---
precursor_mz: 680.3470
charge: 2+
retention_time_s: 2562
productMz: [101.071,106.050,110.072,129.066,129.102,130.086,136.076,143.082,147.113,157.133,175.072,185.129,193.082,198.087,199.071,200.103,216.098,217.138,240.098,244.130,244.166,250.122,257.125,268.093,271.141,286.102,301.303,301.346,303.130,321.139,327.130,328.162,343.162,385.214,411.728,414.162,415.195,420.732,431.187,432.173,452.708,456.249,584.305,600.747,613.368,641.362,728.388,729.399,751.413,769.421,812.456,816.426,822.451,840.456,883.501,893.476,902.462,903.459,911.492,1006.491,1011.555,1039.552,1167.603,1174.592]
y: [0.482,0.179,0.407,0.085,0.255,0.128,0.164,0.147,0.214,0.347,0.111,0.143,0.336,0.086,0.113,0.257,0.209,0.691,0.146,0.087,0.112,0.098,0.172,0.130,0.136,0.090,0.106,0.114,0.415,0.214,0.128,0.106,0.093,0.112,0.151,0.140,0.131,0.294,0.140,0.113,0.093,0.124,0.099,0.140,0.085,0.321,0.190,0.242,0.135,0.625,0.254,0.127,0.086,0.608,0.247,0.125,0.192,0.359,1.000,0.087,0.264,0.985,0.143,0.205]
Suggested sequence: EERLLQAAQQSS
Reliability: very strong, 99%
Modified residues: none
Chemical formula: C55H94N18O22
Error: +0.3 ppm
Bonds covered: 8 of 11
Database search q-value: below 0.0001
Organism: Mus musculus
Order not shown by the fragments: E1-R3
Peak labels:
106.050 y1+
193.082 y2+
321.139 y3+
415.195 b3+
641.362 b5+
769.421 b6+
385.214 b6++
840.456 b7+
420.732 b7++
911.492 b8+
456.249 b8++
1039.552 b9+
1167.603 b10+
584.305 b10++
175.072 y2-H2O+
303.130 y3-H2O+
431.187 y4-H2O+
432.173 y4-NH3+
751.413 b6-H2O+
822.451 b7-H2O+
411.728 b7-H2O++
893.476 b8-H2O+
613.368 a5+
812.456 a7+
883.501 a8+
1011.555 a9+
143.082 int. AA
198.087 int. QS-H2O
200.103 int. QA
216.098 int. QS
257.125 int. QQ
271.141 int. QAA
328.162 int. AQQ
101.071 Q immonium

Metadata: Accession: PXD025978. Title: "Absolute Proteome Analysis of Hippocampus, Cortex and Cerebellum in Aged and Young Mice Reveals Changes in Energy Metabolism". Organism of origin: Mus musculus. The sample: strain: C57BL/10J; extract: SDS lysate, MED FASP LysC and trypsin digest. Digestion enzyme: trypsin. MS instrument: Q Exactive HF | fragmentation: HCD.